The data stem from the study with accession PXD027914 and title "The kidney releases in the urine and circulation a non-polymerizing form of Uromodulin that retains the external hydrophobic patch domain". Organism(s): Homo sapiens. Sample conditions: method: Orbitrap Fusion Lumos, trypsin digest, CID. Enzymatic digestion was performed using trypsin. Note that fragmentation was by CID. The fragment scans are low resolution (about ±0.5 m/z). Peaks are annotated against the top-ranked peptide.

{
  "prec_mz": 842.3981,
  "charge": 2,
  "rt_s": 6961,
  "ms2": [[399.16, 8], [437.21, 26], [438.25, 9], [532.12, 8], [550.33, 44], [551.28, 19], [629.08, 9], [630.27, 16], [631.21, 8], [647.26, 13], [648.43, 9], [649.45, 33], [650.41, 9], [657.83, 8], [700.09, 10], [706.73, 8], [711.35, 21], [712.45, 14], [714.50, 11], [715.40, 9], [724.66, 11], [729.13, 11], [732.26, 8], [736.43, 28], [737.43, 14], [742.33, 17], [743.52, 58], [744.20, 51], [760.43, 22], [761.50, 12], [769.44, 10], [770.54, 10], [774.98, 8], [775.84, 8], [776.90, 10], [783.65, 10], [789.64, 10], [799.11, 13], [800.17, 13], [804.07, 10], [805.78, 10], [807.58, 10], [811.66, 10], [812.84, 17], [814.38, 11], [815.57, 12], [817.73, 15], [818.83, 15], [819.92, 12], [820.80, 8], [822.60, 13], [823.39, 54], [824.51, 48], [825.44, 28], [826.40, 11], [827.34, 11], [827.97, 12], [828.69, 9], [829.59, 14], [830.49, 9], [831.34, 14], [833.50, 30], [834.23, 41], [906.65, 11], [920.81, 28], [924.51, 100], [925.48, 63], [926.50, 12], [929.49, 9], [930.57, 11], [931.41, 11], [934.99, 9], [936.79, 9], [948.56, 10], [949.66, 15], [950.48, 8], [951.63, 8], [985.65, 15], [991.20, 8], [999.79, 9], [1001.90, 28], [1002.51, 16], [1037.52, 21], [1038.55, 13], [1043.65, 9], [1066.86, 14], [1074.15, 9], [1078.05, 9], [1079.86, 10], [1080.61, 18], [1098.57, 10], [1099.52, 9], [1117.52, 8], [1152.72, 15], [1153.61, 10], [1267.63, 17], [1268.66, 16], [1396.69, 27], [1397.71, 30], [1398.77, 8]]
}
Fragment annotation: 437.21 = y3 | 550.33 = y4 | 649.45 = y5 | 736.43 = y6 | 823.39 = y7 | 924.51 = y8 | 1037.52 = y9 | 1152.72 = y10 | 1267.63 = y11 | 1396.69 = y12 | 647.26 = b5 | 760.43 = b6 | 399.16 = b3-18 | 630.27 = b5-17 | 742.33 = b6-18 | 1117.52 = b10-17 | 732.26 = a6 | 833.50 = parent-18^2+ | 834.23 = parent-17^2+ | 438.25 = y3 isotope | 551.28 = y4 isotope | 631.21 = b5-17 isotope | 650.41 = y5 isotope | 737.43 = y6 isotope | 761.50 = b6 isotope | 925.48 = y8 isotope | 1038.55 = y9 isotope | 1153.61 = y10 isotope | 1268.66 = y11 isotope
Proposed peptide: WTEDN(+0.98)ITSSVLFN(+0.98)R (99%)
Intensity explained: 42% | Protein's organism: Homo sapiens | Precursor neutral mass: 1682.782 Da